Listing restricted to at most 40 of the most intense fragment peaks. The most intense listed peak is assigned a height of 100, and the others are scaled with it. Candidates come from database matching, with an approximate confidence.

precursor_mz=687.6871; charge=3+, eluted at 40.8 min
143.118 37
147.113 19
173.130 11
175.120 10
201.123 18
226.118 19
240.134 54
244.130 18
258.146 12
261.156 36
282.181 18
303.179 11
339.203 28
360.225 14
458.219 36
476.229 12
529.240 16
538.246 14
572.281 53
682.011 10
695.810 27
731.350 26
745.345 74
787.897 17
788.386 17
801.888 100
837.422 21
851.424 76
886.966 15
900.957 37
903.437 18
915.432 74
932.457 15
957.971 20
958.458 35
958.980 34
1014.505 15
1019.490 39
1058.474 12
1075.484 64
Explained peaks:
147.113 y(1)
261.156 y(2)
360.225 y(3)
476.229 b(3)
572.281 b(9)++
695.810 b(11)++
745.345 b(12)++
801.888 b(13)++
851.424 b(14)++
900.957 b(15)++
957.971 b(16)++
244.130 y(2)-NH3
458.219 b(3)-H2O
682.011 prec-NH3+++
Proposed sequence: (cam)-RFDAERPVDC(cam)SVIVVNK
Confidence: possible
Lower-ranked matches: RFD(cam)AERPVDC(cam)SVIVVNK (unlikely)
The site of the modification is ambiguous.

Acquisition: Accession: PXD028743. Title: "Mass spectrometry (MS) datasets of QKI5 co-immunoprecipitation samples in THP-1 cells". This one is from Homo sapiens. Experimental condition: strain: THP-1; material: nuclear lysate; treatment: anti-QKI5 immunoprecipitation. Digestion protease: trypsin. How were the spectra acquired? On Q Exactive, using HCD.